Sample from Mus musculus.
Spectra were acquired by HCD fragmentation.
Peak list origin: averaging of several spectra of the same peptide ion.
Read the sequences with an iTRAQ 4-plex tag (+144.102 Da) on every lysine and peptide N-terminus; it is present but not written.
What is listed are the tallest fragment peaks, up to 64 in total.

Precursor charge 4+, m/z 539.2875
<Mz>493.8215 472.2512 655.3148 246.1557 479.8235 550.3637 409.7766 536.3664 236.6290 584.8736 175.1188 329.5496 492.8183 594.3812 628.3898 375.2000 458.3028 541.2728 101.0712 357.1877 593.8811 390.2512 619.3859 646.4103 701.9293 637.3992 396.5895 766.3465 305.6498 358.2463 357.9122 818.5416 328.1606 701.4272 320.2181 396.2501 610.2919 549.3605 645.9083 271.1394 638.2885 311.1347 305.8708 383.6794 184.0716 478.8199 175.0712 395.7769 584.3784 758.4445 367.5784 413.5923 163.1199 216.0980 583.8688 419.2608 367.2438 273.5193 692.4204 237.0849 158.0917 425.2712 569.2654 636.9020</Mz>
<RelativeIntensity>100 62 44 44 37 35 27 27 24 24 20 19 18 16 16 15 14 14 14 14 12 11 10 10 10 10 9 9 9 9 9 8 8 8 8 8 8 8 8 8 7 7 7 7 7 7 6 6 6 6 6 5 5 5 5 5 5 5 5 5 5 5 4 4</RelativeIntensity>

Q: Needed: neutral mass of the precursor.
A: Taking the proton mass 1.00728 off the m/z and then multiplying by 4 gives 2153.121 Da.

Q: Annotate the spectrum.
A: 101.0712 -> imm. Q; 158.0917 -> y1-NH3; 175.0712 -> internal SS; 175.1188 -> y1; 216.0980 -> internal SQ; 236.6290 -> y4++; 246.1557 -> y2; 271.1394 -> y5-H3PO4++; 273.5193 -> b3+++; 305.8708 -> b4+++; 328.1606 -> y6-H3PO4++; 329.5496 -> b5+++; 357.1877 -> y3-H2O; 367.2438 -> b6+++; 367.5784 -> b6+++ iso1; 375.2000 -> y3; 409.7766 -> b3++; 458.3028 -> b4++; 472.2512 -> y4; 493.8215 -> b5++; 541.2728 -> y5-H3PO4; 550.3637 -> b6++; 584.8736 -> b7-H2O++; 593.8811 -> b7++; 594.3812 -> b7++ iso1; 628.3898 -> b8-H2O++; 637.3992 -> b8++; 655.3148 -> y6-H3PO4; 692.4204 -> b9-H2O++; 701.4272 -> b9++; 701.9293 -> b9++ iso1; 758.4445 -> b10++; 818.5416 -> b3

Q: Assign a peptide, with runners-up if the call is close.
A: KKEPAISSQNS(+79.97)PEAR (confidence 0.99)

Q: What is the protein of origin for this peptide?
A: Transcription elongation factor A protein 1 (Tcea1, P10711), residues 90 to 104.

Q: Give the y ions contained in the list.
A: y1, y2, y3 and y4.

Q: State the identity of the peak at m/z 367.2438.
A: Identity of m/z 367.2438: b6+++ - the first 6 residues (KKEPAI), charge 3+.

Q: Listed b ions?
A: b3, b4, b5, b6, b7, b8, b9 and b10.